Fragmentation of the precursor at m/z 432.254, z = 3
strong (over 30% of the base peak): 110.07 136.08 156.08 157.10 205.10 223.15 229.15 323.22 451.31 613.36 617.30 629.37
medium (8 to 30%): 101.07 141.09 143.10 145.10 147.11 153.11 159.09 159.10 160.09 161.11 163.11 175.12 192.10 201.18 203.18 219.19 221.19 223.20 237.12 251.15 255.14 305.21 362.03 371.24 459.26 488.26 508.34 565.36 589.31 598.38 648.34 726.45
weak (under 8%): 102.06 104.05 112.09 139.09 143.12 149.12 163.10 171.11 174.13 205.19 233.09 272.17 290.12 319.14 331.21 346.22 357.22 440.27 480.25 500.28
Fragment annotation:
- y1, 451.31
- y2, 508.34
- y3, 565.36
- b3, 357.22
- b4, 488.26
- b5, 617.30
- y4-NH3²⁺, 331.21
- a5, 589.31
- Imm-E, 102.06
- Imm-M, 104.05
- Imm-R-NH3, 112.09
Proposed sequence: RVTMELGGK(+304.21)
Conf.: strong, 85%
Chemical formula: C48[13C]7H99N16[15N]O16S; Calculated monoisotopic mass: 1293.7382 Da; Share of listed intensity explained: 16%; Cleavages seen: 6 of 8; Measured neutral mass: 1293.740 Da

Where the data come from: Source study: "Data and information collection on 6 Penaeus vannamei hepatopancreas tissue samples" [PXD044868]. The biological source of the sample is Penaeus vannamei. Sample details: material: hepatopancreas; treatment: white spot syndrome virus infection; time: 12 h post infection. Enzymatic digestion was performed using trypsin. Instrument | Q Exactive HF.